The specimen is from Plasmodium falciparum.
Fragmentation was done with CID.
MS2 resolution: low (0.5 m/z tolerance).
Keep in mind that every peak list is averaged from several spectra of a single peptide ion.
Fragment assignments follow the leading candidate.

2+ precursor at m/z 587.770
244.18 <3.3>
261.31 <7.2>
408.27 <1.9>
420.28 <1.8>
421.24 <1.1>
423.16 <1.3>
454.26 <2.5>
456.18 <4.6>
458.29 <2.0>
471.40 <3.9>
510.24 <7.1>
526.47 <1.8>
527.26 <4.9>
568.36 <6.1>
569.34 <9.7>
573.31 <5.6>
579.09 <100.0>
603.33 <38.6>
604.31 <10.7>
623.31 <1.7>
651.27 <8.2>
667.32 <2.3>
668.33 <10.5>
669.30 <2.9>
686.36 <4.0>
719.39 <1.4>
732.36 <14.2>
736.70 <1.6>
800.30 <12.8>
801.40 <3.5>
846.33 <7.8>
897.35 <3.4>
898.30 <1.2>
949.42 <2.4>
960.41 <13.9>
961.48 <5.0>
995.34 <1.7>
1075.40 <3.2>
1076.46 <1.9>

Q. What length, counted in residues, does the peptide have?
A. Length: 10 residues.

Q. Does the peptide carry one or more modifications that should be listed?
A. None to report.

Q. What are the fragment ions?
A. 261.31 is y2, 603.33 is y5, 732.36 is y6, 846.33 is y7, 960.41 is y8, 1075.40 is y9, 800.30 is b7, 244.18 is y2-NH3, 667.32 is b6-H2O, 668.33 is b6-NH3, 897.35 is b8-NH3, 579.09 is prec-H2O^2, 604.31 is y5+i, 669.30 is b6-NH3+i, 801.40 is b7+i, 898.30 is b8-NH3+i, 961.48 is y8+i, 1076.46 is y9+i

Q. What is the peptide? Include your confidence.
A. VDNNEIDNNK 99%